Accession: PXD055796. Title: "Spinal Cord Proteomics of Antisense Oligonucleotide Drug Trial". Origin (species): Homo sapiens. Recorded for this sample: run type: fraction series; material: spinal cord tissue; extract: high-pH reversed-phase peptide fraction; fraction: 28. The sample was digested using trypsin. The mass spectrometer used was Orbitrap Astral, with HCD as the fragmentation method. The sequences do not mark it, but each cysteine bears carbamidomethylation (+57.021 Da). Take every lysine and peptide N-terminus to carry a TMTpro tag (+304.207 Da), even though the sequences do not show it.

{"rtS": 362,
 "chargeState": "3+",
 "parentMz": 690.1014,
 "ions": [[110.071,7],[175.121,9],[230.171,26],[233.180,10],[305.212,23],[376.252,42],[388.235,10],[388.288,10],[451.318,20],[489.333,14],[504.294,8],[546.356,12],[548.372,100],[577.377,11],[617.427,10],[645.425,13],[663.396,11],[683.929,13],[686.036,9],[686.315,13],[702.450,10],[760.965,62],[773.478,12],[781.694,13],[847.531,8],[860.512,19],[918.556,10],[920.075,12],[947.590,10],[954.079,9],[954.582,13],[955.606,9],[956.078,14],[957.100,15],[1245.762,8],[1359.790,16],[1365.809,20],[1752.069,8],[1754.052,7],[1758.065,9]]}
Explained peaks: y1 = 451.32 | y2 = 548.37 | y3 = 663.40 | y7(2+) = 683.93 | b1 = 376.25 | b2 = 489.33 | b3 = 546.36 | b4 = 645.43 | b5 = 702.45 | b6 = 773.48 | b7 = 860.51 | b10(2+) = 760.97 | a4 = 617.43 | tag ion = 305.21
Peptide matches:
1. ALGVGASIKDPK	confident
PTMs: only the fixed ones; Molecular formula: C75[13C]21H165N17[15N]6O25; Calculated mass: 2067.2874 Da; Precursor mass error: -2.4 ppm; Intensity explained: 55%; Cleavages seen: 10 of 11; Organism: Homo sapiens; Observed mass: 2067.282 Da; Cleavage: one end was not made by the enzyme; Residues whose order the peaks leave open: I8-K9